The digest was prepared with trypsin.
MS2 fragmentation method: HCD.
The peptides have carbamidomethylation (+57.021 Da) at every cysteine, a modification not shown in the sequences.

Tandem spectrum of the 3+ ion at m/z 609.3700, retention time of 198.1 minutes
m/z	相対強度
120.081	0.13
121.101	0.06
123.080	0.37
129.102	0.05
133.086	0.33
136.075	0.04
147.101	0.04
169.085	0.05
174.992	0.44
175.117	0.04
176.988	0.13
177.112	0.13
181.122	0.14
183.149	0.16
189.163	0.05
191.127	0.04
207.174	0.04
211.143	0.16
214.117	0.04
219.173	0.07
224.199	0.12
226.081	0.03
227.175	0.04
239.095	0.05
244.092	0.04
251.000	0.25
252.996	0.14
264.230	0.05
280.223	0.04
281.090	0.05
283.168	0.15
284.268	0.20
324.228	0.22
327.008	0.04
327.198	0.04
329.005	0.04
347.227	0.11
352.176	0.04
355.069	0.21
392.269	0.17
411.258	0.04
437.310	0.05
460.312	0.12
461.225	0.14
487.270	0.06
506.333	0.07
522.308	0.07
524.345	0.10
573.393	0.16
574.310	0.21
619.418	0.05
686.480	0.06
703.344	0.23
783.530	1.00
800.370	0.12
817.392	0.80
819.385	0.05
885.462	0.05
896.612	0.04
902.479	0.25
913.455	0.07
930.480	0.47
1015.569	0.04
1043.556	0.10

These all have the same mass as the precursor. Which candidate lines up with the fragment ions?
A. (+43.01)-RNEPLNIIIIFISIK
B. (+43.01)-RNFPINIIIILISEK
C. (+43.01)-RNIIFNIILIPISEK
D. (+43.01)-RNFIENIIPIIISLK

(+43.01)-RNFIENIIPIIISLK (D). Matched b and y fragment ions: 2 for A, 1 for B, 0 for C and 14 for D.

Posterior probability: 90%
Marked peaks:
- 347.23: y3
- 460.31: y4
- 573.39: y5
- 686.48: y6
- 783.53: y7
- 392.27: y7 2+
- 896.61: y8
- 461.23: b3
- 574.31: b4
- 703.34: b5
- 352.18: b5 2+
- 817.39: b6
- 930.48: b7
- 1043.56: b8
- 129.10: y1-H2O
- 800.37: b6-NH3
- 913.46: b7-NH3
- 902.48: a7
- 1015.57: a8
- 183.15: IP-CO internal
- 211.14: IP internal
- 226.08: EN-H2O internal
- 227.18: II internal
- 244.09: EN internal
- 324.23: IIP internal
- 437.31: IIPI internal
- 524.35: PIIIS internal
- 120.08: immonium F